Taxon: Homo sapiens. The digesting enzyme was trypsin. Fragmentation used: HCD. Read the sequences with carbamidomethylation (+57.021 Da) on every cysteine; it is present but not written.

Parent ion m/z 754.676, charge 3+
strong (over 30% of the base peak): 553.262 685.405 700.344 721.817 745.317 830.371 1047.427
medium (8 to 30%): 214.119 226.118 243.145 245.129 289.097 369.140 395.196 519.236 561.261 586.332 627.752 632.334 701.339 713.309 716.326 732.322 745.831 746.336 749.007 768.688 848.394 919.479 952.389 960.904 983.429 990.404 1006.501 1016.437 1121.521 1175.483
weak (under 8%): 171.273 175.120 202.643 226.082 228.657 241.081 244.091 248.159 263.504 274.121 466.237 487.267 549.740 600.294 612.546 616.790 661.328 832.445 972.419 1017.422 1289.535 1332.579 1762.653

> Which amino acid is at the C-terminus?
K, that is, lysine.

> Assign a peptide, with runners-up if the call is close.
VNKPFVCQNQGCNYSAM[Oxidation]TK 99%

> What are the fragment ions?
214.119: b2
248.159: y2
395.196: y3
466.237: y4
487.267: int NKPF
553.262: y5
586.332: b5
685.405: b6
716.326: y6
749.007: precursor-NH3+++
830.371: y7
952.389: y16-NH3++
960.904: y16++
983.429: y9-CH4SO
990.404: y8
1016.437: y17-NH3++
1047.427: y9
1175.483: y10
1289.535: y11

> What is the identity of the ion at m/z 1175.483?
Identity of m/z 1175.483: y10 - the last 10 residues (QGCNYSAMTK), charge 1+.